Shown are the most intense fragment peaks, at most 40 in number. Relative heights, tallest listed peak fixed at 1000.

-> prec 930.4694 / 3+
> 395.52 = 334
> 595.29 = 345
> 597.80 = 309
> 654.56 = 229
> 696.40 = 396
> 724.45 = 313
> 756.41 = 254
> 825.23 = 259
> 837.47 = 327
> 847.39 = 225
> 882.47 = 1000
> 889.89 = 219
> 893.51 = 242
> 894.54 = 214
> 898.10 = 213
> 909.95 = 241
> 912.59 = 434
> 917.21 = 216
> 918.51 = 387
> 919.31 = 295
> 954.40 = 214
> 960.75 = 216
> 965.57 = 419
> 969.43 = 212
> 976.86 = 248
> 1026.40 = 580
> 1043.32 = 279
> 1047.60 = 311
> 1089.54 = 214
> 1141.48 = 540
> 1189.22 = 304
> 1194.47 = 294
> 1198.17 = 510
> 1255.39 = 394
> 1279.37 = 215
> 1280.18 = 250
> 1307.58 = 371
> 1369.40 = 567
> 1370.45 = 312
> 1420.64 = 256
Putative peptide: VIHNFLIQGGDIINNDGSGETSIYGR
Probability correct: 0.99
Calculated mass: 2788.3780 Da; Mass error: +3.0 ppm; Backbone bonds with an ion: 14 of 25; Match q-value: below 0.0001
Annotated peaks:
ion	m/z
y5	595.29
b11 2+	597.80
b12 2+	654.56
y6	696.40
b6	724.45
y7 or b15 2+	825.23
b7	837.47
y16-NH3 2+ or y16-H2O 2+	847.39
y8 or b16 2+	882.47
b18 2+	954.40
b8	965.57
y9	969.43
y19 2+	976.86
y10	1026.40
b20 2+	1047.60
y11	1141.48
b23-H2O 2+	1189.22
b11	1194.47
b23 2+	1198.17
y12	1255.39
b12	1307.58
y13	1369.40
y13 M+1	1370.45
b13	1420.64

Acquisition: The sample material stems from Bemisia tabaci. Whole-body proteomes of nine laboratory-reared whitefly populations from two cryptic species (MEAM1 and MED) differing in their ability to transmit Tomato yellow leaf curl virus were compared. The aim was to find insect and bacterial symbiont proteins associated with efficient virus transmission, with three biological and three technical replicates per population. The protein sample was treated with trypsin for digestion. Measured on LTQ Orbitrap Velos. Fragments were measured at unit resolution, so match them within 0.5 m/z.